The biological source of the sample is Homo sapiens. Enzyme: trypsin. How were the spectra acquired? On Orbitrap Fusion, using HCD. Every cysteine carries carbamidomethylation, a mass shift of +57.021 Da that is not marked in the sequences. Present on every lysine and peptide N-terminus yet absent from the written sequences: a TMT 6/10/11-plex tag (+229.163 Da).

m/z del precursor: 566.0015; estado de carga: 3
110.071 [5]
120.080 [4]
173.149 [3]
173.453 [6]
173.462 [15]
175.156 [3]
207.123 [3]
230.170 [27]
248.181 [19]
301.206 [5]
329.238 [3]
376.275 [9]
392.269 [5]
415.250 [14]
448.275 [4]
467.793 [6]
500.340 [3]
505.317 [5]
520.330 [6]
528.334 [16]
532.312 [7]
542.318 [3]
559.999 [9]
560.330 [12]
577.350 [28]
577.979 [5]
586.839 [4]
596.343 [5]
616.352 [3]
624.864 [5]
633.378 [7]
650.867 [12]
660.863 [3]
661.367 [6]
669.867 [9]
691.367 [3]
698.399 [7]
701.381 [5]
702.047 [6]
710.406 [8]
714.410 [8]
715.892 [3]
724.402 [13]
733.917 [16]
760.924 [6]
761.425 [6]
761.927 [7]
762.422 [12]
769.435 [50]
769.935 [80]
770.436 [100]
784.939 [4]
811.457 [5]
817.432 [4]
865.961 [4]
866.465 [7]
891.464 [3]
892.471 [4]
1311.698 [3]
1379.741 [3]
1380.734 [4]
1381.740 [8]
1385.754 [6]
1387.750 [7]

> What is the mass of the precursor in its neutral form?
1694.983 Da, from (m/z − 1.00728) × 3.

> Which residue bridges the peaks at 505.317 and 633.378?
The observed gap, 128.061, agrees with the residue mass of glutamine (Q), 128.059.

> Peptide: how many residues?
8 amino acid residues.

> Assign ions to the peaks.
m/z 376.275: y1 +K
m/z 505.317: y2 +E
m/z 633.378: y3 +Q
m/z 762.422: y4 +E
m/z 891.464: y5 +E
m/z 624.864: y6(2+) +K
m/z 698.399: y7(2+) +F
m/z 301.206: b1 +A
m/z 448.275: b2 +F
m/z 467.793: b4(2+) +KE
m/z 532.312: b5(2+) +E
m/z 596.343: b6(2+) +Q
m/z 660.863: b7(2+) +E
m/z 616.352: y3-NH3
m/z 559.999: parent-H2O(3+)
m/z 560.330: parent-NH3(3+)
m/z 120.080: F immonium
m/z 230.170: intact tag

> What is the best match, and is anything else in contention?
AFKEEQEK
Probability: 0.99
Not ruled out: none close

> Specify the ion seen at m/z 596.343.
m/z 596.343 is b6(2+): the first 6 residues (AFKEEQ), charge 2+.